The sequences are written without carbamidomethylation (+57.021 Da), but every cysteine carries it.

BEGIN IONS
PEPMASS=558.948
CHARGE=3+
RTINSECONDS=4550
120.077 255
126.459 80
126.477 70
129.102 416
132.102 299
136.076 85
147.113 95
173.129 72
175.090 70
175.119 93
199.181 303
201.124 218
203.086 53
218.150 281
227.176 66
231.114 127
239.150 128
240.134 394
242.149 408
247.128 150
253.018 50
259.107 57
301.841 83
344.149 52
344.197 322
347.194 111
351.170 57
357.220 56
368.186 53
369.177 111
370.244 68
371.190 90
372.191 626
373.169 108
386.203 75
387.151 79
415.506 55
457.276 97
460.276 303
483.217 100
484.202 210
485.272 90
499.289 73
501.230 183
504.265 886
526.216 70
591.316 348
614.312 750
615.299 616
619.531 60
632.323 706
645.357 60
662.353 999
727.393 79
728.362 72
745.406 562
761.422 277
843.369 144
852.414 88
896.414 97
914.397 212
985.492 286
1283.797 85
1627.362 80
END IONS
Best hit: LQEELDDAVAMLEAK, 99%
Chemical formula: C71H119N17O27S
Calculated monoisotopic mass: 1673.8182 Da
Explained intensity: 32%
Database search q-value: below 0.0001
Protein match: Nucleoprotein TPR/MLP1 domain-containing protein (SMACR_00642, A0A8S8ZY40)
Residues: 422-436
Organism: Sordaria macrospora
Neutral mass: 1673.822 Da
Order taken from the database: L1-Q2, E4-D7
Identified fragments:
662.353 → y6
129.102 → y1-H2O
242.149 → b2
591.316 → y5
460.276 → y4
218.150 → y2
761.422 → y7
201.124 → y2-NH3
914.397 → b8
843.369 → b7
347.194 → y3
483.217 → b4-NH3
896.414 → b8-H2O
147.113 → y1
371.190 → b3
387.151 → internal QEE

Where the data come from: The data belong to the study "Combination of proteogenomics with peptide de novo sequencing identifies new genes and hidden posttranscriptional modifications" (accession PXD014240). In terms of species, the sample is from Sordaria macrospora. Recorded for this sample: strain: R19027 (wild type); genotype: wild type; genome: PRJNA391581; material: mycelium; time: 7 days; medium: BMM liquid medium; method: trypsin digestion, pH 8. The digest was prepared with trypsin.